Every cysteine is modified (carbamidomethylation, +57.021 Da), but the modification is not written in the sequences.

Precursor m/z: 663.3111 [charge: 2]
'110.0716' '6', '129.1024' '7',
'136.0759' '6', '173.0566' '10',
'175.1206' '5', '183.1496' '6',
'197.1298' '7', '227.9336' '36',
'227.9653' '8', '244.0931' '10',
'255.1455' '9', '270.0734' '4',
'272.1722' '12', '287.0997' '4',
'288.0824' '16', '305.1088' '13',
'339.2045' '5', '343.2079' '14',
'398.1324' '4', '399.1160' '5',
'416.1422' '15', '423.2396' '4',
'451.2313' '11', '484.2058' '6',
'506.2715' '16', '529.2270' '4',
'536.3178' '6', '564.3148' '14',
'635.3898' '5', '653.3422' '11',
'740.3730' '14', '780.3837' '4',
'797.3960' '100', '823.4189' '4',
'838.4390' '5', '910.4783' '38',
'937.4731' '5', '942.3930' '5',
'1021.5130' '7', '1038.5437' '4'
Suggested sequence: DGDQLGSFYAPR (0.99)
Modified residues: none | Chemical formula: C58H84N16O20 | Share of listed intensity explained: 65% | Cleavages seen: 10 of 11 | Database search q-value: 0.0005
Annotated peaks:
136.0759  imm Y
173.0566  b2+
175.1206  y1+
244.0931  int(DQ)
255.1455  y2-NH3+
270.0734  b3-H2O+
272.1722  y2+
288.0824  b3+
343.2079  y3+
398.1324  b4-H2O+
399.1160  b4-NH3+
416.1422  b4+
506.2715  y4+
529.2270  b5+
653.3422  y5+
740.3730  y6+
797.3960  y7+
910.4783  y8+
1021.5130  y9-NH3+
1038.5437  y9+

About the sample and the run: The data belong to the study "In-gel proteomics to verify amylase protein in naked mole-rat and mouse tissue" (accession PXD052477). Organisms in this study: Mus musculus and Heterocephalus glaber. Experimental condition: extract: in-gel tryptic digest. The protease used was trypsin. Note that the data were acquired on Orbitrap Exploris 480 with HCD fragmentation.